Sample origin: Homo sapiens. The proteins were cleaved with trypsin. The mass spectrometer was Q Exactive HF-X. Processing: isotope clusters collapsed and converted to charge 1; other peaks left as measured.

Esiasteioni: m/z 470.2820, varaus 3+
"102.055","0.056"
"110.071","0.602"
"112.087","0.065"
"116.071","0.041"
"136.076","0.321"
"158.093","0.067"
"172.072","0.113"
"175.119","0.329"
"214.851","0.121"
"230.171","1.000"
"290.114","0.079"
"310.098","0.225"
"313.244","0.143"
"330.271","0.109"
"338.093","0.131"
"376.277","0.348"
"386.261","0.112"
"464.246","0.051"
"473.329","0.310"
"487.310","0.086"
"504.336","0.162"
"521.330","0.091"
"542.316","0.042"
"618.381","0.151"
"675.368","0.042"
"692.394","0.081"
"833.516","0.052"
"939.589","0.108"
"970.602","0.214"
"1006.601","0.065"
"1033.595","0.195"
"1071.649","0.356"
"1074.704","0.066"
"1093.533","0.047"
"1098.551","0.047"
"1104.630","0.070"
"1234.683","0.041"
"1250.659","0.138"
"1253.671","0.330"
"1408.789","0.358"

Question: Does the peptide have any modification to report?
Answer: Yes. Present: a TMT 6/10/11-plex tag on K4 and a TMT 6/10/11-plex tag on K8.

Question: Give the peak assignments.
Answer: 376.28 y1+ | 504.34 y2+ | 618.38 y3+ | 1074.70 y5+ | 172.07 b2+ | 692.39 b4+ | 487.31 y2-NH3+ | 675.37 b4-NH3+ | 136.08 imm(Y) | 230.17 cleaved tag

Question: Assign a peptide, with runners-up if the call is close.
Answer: GNYK(tmt)VNQK(tmt) (confidence 99%)

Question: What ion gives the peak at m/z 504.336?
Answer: Assignment for m/z 504.336: y2+, i.e. the last 2 residues (QK), charge 1+.

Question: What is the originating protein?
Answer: SR-related and CTD-associated factor 4 (SCAF4, O95104), residues 566 to 573.

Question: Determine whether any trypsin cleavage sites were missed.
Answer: 1 altogether: after K4.

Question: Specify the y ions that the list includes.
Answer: y1, y2, y3 and y5.